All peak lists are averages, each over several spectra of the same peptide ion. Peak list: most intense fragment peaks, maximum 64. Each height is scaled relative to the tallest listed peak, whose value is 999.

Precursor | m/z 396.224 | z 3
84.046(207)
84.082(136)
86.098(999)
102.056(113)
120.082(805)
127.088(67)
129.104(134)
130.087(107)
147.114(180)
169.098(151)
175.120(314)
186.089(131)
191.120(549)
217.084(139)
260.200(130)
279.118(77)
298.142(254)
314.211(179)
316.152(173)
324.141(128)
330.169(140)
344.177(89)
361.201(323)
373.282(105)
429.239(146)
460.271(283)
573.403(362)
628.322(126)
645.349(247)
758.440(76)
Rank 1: VSEIIGQVWR [0.99]
PTMs: none
Share of listed intensity explained: 57%
Protein: Dual-specificity RNA methyltransferase RlmN (rlmN, P36979)
Residues: 145-154
Species: Escherichia coli
Order taken from the database: V1-E3, G6-Q7
Matched peaks:
* 175.120 = y1
* 361.201 = y2
* 460.271 = y3
* 645.349 = y5
* 758.440 = y6
* 316.152 = b3
* 429.239 = b4
* 344.177 = y2-NH3
* 628.322 = y5-NH3
* 169.098 = b2-H2O
* 298.142 = b3-H2O
* 186.089 = int. GQ
* 217.084 = int. SE
* 330.169 = int. SEI
* 84.046 = imm(E-H2O)
* 86.098 = imm(L/I)
* 102.056 = imm(E)

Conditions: Sample organism: Escherichia coli. Fragmentation technique: HCD.